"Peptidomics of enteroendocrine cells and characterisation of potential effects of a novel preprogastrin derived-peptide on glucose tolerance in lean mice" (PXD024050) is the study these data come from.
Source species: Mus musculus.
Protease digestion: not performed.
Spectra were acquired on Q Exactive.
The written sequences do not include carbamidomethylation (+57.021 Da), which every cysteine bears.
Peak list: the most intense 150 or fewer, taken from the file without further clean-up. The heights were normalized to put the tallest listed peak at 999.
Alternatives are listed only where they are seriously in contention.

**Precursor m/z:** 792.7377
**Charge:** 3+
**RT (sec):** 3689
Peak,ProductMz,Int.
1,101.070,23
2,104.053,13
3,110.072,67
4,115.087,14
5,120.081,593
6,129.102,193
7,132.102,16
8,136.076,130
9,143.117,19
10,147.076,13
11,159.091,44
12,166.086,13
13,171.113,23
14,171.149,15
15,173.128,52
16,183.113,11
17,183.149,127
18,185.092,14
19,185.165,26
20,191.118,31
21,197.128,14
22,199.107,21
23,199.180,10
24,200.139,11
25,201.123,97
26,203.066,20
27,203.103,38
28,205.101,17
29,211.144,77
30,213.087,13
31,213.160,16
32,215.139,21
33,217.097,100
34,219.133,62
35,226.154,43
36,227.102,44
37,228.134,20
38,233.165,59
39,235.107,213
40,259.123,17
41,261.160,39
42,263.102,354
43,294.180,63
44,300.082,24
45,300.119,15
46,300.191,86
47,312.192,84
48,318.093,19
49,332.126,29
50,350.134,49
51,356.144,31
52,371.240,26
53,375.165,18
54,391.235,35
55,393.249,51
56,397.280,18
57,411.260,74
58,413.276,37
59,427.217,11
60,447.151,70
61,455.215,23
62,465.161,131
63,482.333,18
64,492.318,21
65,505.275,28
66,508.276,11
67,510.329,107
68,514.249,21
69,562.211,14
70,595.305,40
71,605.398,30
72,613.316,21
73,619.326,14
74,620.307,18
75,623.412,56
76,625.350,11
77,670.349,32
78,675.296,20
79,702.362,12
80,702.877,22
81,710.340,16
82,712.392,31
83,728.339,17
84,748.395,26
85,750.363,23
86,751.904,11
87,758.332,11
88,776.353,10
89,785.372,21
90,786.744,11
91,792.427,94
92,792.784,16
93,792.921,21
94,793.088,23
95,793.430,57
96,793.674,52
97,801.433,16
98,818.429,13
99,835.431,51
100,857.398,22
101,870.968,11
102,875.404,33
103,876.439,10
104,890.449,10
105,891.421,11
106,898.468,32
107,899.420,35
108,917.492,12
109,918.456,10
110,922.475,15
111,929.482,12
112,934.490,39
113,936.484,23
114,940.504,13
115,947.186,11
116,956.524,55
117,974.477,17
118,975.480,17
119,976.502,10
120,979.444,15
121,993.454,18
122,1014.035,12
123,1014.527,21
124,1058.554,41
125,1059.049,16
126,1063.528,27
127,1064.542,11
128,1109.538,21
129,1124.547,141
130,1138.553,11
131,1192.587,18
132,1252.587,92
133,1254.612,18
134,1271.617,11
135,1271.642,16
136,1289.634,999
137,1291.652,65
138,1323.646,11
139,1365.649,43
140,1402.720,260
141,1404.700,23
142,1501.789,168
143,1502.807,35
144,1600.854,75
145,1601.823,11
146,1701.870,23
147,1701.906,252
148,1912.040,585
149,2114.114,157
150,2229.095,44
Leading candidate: FDSDPITVVLPEEVSKDNPKF
Probability: 99%
Also possible: none close
Calculated monoisotopic mass: 2375.1897 Da | Precursor mass error: +0.7 ppm | Organism: Mus musculus
Labelled peaks: [(1289.63, "y11"), (120.08, "imm(F)"), (1912.04, "y17"), (263.10, "b2"), (1402.72, "y12"), (1701.91, "y15"), (235.11, "a2"), (1501.79, "y13"), (2114.11, "y19"), (465.16, "b4"), (183.15, "int. PI-CO"), (510.33, "int. PITVV"), (201.12, "int. TV"), (300.19, "int. TVV"), (312.19, "int. PIT"), (211.14, "int. PI"), (1600.85, "y14"), (411.26, "int. PITV"), (447.15, "b4-H2O"), (294.18, "y2"), (623.41, "int. PITVVL"), (956.52, "y17^2+"), (173.13, "int. TV-CO"), (835.43, "y7"), (350.13, "b3"), (227.10, "int. PE"), (2229.10, "y20"), (226.15, "int. PK"), (934.49, "y8"), (413.28, "int. ITVV"), (391.24, "y3"), (875.40, "b8"), (356.14, "int. PEE"), (332.13, "b3-H2O"), (505.28, "y4"), (1063.53, "y9"), (185.17, "int. VL-CO"), (748.40, "y6"), (300.08, "int. DSD-H2O"), (455.22, "int. PEEV"), (857.40, "b8-H2O"), (215.14, "int. IT"), (199.11, "int. PE-CO"), (203.07, "int. DS"), (675.30, "b6"), (318.09, "int. DSD"), (620.31, "y5"), (1192.59, "y10"), (975.48, "b9 isotope"), (974.48, "b9"), (213.16, "int. VL"), (300.12, "int. SDP"), (197.13, "int. IT-H2O"), (562.21, "b5"), (185.09, "int. DP-CO"), (166.09, "y1"), (213.09, "int. DP"), (1014.04, "y18^2+"), (1271.62, "y11-H2O"), (758.33, "b7-H2O"), (183.11, "int. TV-H2O"), (427.22, "int. DPIT"), (776.35, "b7")]